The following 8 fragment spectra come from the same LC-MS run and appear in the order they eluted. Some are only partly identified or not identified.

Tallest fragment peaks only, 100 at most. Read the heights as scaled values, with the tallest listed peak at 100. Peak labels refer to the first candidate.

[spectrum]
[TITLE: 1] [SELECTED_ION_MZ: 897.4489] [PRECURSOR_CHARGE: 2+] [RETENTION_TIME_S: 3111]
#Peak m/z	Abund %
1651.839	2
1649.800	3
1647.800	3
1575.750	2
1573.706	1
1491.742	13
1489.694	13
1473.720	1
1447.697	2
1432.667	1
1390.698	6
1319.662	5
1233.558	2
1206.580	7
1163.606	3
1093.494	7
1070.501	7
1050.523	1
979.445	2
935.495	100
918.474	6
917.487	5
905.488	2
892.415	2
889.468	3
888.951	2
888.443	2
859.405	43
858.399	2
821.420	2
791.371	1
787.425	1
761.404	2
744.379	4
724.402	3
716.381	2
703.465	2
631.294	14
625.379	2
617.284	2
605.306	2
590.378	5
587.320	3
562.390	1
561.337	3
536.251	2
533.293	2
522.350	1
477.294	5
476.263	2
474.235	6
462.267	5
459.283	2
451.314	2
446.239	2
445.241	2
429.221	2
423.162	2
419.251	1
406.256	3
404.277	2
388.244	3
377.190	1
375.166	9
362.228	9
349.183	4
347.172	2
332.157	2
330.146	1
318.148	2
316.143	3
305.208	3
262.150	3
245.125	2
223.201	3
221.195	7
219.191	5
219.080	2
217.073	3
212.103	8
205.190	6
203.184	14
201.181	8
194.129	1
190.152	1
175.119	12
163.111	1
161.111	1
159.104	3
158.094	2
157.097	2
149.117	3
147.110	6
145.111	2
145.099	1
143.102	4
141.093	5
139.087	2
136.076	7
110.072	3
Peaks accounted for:
- 175.119: y1
- 262.150: y2
- 349.183: y3
- 462.267: y4
- 561.337: y5
- 724.402: y6
- 935.495: y8
- 1050.523: y9
- 1163.606: y10
- 1432.667: y13
- 362.228: b1
- 419.251: b2
- 631.294: b4
- 744.379: b5
- 859.405: b6
- 1070.501: b8
- 1233.558: b9
- 158.094: y1-17
- 245.125: y2-17
- 332.157: y3-17
- 445.241: y4-17
- 821.420: y7-17
- 917.487: y8-18
- 918.474: y8-17
- 888.443: precursor-18^2
- 888.951: precursor-17^2
- 212.103: internal-PN
- 375.166: internal-PNY
- 474.235: internal-PNYV
- 587.320: internal-PNYVL
- 136.076: imm. Y
Match: [iTRAQ8plex]-GGD[Dehydrated]DLDPNYVLSSR
Probability: 45%
Close rivals: [iTRAQ8plex]-GGDD[Dehydrated]LDPNYVLSSR [45%]
The peaks do not settle the modification site.

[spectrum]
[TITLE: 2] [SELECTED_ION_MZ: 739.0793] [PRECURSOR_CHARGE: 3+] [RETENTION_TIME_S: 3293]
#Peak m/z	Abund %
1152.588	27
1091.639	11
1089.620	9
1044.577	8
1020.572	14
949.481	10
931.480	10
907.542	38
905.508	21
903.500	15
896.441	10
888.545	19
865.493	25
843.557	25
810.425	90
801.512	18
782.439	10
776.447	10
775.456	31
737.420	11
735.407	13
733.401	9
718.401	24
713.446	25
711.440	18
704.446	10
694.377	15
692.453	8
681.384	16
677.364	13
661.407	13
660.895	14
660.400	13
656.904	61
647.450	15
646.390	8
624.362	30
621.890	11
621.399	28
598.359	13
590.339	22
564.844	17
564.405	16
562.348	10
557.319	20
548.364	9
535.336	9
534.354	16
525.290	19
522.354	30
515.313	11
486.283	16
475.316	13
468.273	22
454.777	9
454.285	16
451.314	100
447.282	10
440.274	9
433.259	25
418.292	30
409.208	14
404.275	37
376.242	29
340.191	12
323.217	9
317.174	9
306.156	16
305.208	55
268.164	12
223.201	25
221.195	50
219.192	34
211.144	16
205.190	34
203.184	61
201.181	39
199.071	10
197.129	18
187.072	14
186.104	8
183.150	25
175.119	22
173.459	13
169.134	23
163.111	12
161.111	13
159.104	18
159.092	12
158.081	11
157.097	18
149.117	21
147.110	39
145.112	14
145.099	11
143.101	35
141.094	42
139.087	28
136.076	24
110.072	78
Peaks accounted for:
- 451.314: y1
- 598.359: y2
- 711.440: y3
- 907.542: y5
- 454.285: y5^2
- 468.273: b1
- 525.290: b2
- 624.362: b3
- 681.384: b4
- 810.425: b5
- 1020.572: b7
- 534.354: y2-64
- 843.557: y5-64
- 694.377: y10-17^2
- 440.274: a1
- 136.076: imm. Y
Match: [iTRAQ8plex]-YGVGEPLESAPVLM[Oxidation]K[iTRAQ8plex] as its M+1 isotope
Probability: 99%
Chemical formula: C86[13C]14H164N22[15N]2O29S
Intensity explained: 22%

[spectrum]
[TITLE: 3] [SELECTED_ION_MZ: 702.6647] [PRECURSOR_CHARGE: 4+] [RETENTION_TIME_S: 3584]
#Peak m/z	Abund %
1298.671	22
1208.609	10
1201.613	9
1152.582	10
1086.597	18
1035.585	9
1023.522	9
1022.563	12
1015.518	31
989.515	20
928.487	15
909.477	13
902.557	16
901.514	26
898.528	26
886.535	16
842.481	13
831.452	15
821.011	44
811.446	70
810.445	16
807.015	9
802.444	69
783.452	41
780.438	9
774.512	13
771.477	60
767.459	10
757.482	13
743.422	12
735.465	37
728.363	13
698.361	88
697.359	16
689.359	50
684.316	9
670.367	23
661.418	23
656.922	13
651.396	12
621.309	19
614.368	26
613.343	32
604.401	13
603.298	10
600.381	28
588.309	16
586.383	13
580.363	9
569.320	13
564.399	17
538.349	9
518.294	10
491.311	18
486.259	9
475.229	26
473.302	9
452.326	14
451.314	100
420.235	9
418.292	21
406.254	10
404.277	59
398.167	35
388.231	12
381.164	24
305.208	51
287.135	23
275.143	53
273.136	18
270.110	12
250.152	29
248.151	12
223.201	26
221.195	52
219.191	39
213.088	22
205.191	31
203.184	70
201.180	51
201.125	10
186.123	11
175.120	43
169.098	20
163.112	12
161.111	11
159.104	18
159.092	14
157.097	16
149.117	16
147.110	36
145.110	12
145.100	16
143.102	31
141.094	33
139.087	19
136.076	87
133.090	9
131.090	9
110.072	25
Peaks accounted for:
- 451.314: y1
- 564.399: y2
- 735.465: y4
- 898.528: y5
- 1035.585: y6
- 518.294: y6^2
- 404.277: b1
- 491.311: b2
- 604.401: b3
- 767.459: b4
- 600.381: b5^2
- 656.922: b6^2
- 771.477: b9^2
- 821.011: b10^2
- 886.535: b11^2
- 661.418: y3-17
- 473.302: b2-18
- 586.383: b3-18
- 110.072: imm. H
- 136.076: imm. Y
Match: [iTRAQ8plex]-VSIYK[iTRAQ8plex]LTGAVMHYGNLK[iTRAQ8plex] as its M+1 isotope
Probability: 99%
Chemical formula: C108[13C]21H212N31[15N]3O32S
Intensity explained: 25%

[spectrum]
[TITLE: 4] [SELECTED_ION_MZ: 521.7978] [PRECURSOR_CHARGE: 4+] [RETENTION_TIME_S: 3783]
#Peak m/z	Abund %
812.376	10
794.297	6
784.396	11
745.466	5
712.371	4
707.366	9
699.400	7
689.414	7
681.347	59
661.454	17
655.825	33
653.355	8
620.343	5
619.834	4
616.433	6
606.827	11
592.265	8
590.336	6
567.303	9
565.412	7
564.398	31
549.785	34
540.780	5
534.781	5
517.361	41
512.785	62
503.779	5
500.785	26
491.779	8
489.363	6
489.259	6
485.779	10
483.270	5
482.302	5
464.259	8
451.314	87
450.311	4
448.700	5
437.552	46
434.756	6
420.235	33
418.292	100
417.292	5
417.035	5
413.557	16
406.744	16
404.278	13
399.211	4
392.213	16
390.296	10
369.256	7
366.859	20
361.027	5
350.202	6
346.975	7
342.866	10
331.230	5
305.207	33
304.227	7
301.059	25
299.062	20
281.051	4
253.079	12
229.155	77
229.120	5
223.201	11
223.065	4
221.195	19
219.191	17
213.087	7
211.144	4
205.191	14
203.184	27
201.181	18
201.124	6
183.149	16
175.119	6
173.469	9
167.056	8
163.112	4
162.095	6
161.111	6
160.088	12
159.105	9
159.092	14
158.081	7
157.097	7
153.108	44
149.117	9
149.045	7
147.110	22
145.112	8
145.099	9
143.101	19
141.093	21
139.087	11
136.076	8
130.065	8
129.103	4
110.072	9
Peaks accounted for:
- 451.314: y1
- 564.398: y2
- 661.454: y3
- 331.230: y3^2
- 464.259: y5^2
- 512.785: y6^2
- 784.396: y11^2
- 418.292: b1
- 517.361: b2
- 616.433: b3
- 745.466: b4
- 503.779: y6-18^2
- 390.296: a1
- 489.363: a2
Match: [iTRAQ8plex]-LVVEISDPDLPLK[iTRAQ8plex] and a calcium ion in place of two protons (+37.947 Da), position not fixed by the fragments
Probability: 90%

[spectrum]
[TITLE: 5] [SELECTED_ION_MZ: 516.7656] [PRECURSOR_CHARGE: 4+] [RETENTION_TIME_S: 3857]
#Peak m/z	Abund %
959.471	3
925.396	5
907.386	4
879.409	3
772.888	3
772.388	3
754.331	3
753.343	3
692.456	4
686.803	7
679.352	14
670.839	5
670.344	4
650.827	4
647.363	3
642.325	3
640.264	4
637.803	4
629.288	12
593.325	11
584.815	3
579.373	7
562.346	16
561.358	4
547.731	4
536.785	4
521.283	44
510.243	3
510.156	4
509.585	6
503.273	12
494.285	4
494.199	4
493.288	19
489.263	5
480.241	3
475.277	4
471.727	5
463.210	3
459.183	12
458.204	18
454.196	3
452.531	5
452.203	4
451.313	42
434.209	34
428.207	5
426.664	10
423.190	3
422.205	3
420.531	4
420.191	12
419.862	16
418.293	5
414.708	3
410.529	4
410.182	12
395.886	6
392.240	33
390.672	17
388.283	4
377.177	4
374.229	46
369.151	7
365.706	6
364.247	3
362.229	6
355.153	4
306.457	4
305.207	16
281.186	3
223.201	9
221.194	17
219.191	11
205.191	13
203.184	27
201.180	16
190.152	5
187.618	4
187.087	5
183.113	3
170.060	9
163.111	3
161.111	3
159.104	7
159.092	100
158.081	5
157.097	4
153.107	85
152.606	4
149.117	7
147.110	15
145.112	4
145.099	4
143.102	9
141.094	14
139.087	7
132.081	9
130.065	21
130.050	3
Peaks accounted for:
- 451.313: y1
- 579.373: y2
- 692.456: y3
- 959.471: y5
- 480.241: y5^2
- 536.785: y6^2
- 593.325: y7^2
- 650.827: y8^2
- 679.352: y9^2
- 772.388: y10^2
- 392.240: b1
- 521.283: b2
- 879.409: b5
- 562.346: y2-17
- 414.708: y4-17^2
- 471.727: y5-17^2
- 584.815: y7-17^2
- 642.325: y8-17^2
- 670.344: y9-18^2
- 670.839: y9-17^2
- 503.273: b2-18
- 364.247: a1
- 493.288: a2
- 159.092: imm. W
- 772.888: y10^2 13C
Match: [iTRAQ8plex]-SEWGDLLNDLQK[iTRAQ8plex], carrying a calcium ion in place of two protons (+37.947 Da) at an undetermined site
Probability: 90%

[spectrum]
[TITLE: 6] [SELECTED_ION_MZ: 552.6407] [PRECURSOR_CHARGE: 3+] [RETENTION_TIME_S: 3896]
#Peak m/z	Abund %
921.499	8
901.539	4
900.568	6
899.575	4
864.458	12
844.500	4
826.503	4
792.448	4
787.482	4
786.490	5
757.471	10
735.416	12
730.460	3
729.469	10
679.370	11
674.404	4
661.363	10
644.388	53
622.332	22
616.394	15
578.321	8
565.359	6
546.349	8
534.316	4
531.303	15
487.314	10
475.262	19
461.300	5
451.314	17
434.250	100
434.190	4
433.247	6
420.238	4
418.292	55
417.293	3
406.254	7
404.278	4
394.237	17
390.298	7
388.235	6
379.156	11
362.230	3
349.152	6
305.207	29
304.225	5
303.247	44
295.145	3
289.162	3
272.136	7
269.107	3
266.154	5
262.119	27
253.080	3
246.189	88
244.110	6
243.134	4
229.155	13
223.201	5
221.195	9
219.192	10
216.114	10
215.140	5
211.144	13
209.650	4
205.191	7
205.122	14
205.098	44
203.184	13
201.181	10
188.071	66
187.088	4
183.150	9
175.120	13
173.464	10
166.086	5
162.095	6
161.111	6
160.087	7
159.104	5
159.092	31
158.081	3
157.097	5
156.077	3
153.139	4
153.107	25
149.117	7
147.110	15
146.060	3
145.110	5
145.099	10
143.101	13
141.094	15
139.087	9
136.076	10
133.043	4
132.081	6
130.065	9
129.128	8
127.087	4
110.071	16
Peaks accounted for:
- 175.120: y1
- 289.162: y2
- 388.235: y3
- 475.262: y4
- 622.332: y5
- 735.416: y6
- 864.458: y7
- 418.292: b1
- 578.321: b2
- 679.370: b3
- 792.448: b4
- 921.499: b5
- 272.136: y2-17
- 661.363: b3-18
- 390.298: a1
- 133.043: imm. C(cam)
Match: [iTRAQ8plex]-LC[Carbamidomethyl]TLELFSVNR
Probability: 99%
Chemical formula: C66[13C]7H122N19[15N]O21S
Intensity explained: 16%

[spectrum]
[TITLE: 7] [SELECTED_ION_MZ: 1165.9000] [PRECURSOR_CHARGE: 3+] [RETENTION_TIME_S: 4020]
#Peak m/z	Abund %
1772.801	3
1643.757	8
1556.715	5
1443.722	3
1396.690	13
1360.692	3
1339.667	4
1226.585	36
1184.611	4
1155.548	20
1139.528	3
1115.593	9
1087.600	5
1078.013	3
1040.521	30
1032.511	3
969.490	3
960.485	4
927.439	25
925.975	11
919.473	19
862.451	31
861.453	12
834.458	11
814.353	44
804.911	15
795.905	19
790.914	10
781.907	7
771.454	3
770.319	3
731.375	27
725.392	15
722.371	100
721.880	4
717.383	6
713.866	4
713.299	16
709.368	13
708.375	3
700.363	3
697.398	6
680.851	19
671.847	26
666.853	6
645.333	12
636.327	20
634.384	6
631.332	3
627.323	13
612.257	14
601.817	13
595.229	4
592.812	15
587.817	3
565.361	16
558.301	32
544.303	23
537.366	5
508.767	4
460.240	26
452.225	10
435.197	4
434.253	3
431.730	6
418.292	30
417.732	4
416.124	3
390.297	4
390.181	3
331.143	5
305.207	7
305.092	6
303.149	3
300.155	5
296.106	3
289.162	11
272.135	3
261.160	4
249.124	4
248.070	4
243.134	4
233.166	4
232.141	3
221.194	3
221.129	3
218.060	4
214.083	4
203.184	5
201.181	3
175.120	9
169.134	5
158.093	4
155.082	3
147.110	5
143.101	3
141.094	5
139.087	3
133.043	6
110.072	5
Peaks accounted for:
- 175.120: y1
- 232.141: y2
- 289.162: y3
- 452.225: y4
- 612.257: y5
- 713.299: y6
- 814.353: y7
- 927.439: y8
- 1040.521: y9
- 1155.548: y10
- 1226.585: y11
- 1339.667: y12
- 1396.690: y13
- 1556.715: y14
- 1643.757: y15
- 1772.801: y16
- 418.292: b1
- 565.361: b2
- 725.392: b3
- 862.451: b4
- 431.730: b4^2
- 919.473: b5
- 460.240: b5^2
- 508.767: b6^2
- 1115.593: b7
- 558.301: b7^2
- 601.817: b8^2
- 645.333: b9^2
- 1360.692: b10
- 680.851: b10^2
- 731.375: b11^2
- 804.911: b12^2
- 861.453: b13^2
- 925.975: b14^2
- 969.490: b15^2
- 1078.013: b17^2
- 158.093: y1-17
- 272.135: y3-17
- 435.197: y4-17
- 595.229: y5-17
- 1184.611: b8-18
- 592.812: b8-18^2
- 636.327: b9-18^2
- 671.847: b10-18^2
- 1443.722: b11-18
- 722.371: b11-18^2
- 795.905: b12-18^2
- 960.485: b15-18^2
- 390.297: a1
- 537.366: a2
- 697.398: a3
- 834.458: a4
- 1087.600: a7
- 155.082: internal-GP
- 218.060: internal-C[Carbamidomethyl]G
- 221.129: internal-TF-28
- 233.166: internal-FL-28
- 243.134: internal-LE
- 248.070: internal-SC[Carbamidomethyl]
- 249.124: internal-TF
- 261.160: internal-FL
- 300.155: internal-IAD
- 305.092: internal-SC[Carbamidomethyl]G
- 331.143: internal-C[Carbamidomethyl]GI
- 110.072: imm. H
- 133.043: imm. C(cam)
Match: [iTRAQ8plex]-LFC[Carbamidomethyl]HGPVSSATFLESC[Carbamidomethyl]GIADLITTC[Carbamidomethyl]YGGR as its M+2 isotope
Probability: 99%
Chemical formula: C145[13C]7H237N40[15N]O47S3
Intensity explained: 83%

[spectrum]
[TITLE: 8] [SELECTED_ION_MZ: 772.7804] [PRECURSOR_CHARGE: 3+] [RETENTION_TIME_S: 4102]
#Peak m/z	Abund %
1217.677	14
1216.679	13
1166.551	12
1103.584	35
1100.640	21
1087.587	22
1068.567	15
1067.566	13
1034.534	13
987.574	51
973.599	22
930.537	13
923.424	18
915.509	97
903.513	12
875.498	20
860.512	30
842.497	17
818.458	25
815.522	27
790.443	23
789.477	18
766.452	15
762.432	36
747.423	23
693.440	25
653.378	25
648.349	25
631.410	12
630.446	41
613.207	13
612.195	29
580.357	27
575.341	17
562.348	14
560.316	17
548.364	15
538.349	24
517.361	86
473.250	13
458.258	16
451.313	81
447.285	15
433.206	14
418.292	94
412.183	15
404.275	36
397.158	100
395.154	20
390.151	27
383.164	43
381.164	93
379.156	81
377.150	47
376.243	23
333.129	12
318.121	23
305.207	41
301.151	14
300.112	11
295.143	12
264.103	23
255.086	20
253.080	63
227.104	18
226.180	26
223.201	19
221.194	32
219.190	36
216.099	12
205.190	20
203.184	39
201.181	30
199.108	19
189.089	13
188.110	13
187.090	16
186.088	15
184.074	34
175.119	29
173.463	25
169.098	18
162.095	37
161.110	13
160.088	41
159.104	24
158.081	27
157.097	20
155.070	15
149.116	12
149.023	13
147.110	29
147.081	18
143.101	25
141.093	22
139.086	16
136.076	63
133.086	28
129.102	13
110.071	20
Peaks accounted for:
- 175.119: y1
- 648.349: y5
- 747.423: y6
- 818.458: y7
- 915.509: y8
- 458.258: y8^2
- 1103.584: y10
- 1216.679: y11
- 418.292: b1
- 517.361: b2
- 630.446: b3
- 815.522: b5
- 987.574: b7
- 1100.640: b8
- 1217.677: y11 13C
Match: [iTRAQ8plex]-LVIGQN[Deamidated]GILSTPAVSC[Carbamidomethyl]IIR
Probability: 90%
Chemical formula: C95[13C]7H178N27[15N]O30S
Intensity explained: 22%

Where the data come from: Sample from Sus scrofa domesticus. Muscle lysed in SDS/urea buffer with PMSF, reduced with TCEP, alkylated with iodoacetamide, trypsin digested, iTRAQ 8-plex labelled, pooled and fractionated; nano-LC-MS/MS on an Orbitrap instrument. Sample conditions: run type: fraction series; strain: Duroc x Landrace x Large White crossbred; material: longissimus dorsi skeletal muscle; multiplexed diets: control (1.31% lysine), lysine deficiency (0.83% lysine), lysine rescue, pooled reference; fraction: 14. The proteins had been digested by trypsin. Instrument: Orbitrap Fusion; fragmentation: HCD.